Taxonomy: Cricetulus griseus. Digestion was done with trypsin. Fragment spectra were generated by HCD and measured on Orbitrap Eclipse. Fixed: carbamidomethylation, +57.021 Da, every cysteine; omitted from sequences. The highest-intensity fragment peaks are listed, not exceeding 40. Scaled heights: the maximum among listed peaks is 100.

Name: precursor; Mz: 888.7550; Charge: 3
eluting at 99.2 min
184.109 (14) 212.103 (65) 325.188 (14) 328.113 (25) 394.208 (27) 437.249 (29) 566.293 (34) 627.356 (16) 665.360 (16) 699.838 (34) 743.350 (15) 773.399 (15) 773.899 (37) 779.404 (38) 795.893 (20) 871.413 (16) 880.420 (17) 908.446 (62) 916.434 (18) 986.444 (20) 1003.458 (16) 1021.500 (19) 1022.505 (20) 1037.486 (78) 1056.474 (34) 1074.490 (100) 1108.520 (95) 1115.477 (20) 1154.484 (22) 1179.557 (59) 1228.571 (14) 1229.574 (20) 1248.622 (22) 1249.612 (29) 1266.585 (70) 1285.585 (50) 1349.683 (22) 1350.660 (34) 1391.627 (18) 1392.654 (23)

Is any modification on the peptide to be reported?
No, there is none to report.

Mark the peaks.
b11 = 1074.490, y9 = 1108.520, y8 = 1037.486, y11 = 1266.585, internal PN = 212.103, y7 = 908.446, y10 = 1179.557, b13 = 1285.585, y6 = 779.404, b11-18 = 1056.474, y4 = 566.293, y3 = 437.249, y14^2+ = 795.893, b10 = 1003.458, y5 = 665.360, internal PN-28 = 184.109, internal PNL = 325.188

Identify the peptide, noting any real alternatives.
{"YPSPPMGSVSAPNLSAAEENVEYVR": "99%"}

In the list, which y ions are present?
y3, y4, y5, y6, y7, y8, y9, y10, y11 and y14.

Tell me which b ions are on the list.
b10, b11 and b13.